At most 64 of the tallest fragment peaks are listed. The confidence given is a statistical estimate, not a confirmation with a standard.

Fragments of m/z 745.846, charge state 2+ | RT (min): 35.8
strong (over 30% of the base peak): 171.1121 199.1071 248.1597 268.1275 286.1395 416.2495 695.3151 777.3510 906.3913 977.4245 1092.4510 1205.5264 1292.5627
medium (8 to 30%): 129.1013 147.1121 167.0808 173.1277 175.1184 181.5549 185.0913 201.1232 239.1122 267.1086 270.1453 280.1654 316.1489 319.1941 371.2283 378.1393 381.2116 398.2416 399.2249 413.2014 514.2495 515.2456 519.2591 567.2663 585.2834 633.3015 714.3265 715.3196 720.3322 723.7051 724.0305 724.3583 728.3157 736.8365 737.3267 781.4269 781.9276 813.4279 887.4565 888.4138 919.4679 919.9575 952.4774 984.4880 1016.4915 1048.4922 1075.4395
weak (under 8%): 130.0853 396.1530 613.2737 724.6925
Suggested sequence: TPSLDAEGSNCPATK (confidence 0.99)
Chemical formula: C60H99N17O25S | Monoisotopic mass: 1489.6719 Da | Share of listed intensity explained: 78% | Backbone bonds with an ion: 14 of 14 | Species: Homo sapiens | Neutral mass: 1489.677 Da | Order not fixed by the main ion series: none
Identified fragments:
129.10  y1-H2O+
130.09  y1-NH3+
147.11  y1+
167.08  int PS-H2O
171.11  a2+
173.13  int SL-CO
185.09  int PS
199.11  b2+
201.12  int SL
248.16  y2+
268.13  b3-H2O+
270.15  int PAT
286.14  b3+
316.15  int SLD
319.19  y3+
371.23  a4+
381.21  b4-H2O+
398.24  y4-H2O+
399.22  b4+
413.20  int PSLD
416.25  y4+
514.25  b5+
519.26  y5+
567.27  b6-H2O+
585.28  b6+
633.30  y6+
695.32  y14++
714.33  b7+
720.33  y7+
736.84  p-H2O++
737.33  p-NH3++
777.35  y8+
906.39  y9+
977.42  y10+
1075.44  b11+
1092.45  y11+
1205.53  y12+
1292.56  y13+

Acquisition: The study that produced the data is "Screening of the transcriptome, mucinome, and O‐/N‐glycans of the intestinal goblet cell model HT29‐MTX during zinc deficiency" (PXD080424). This sample is of Homo sapiens origin. The proteins were cleaved with trypsin. The mass spectrometer used was Orbitrap Eclipse, with HCD as the fragmentation method.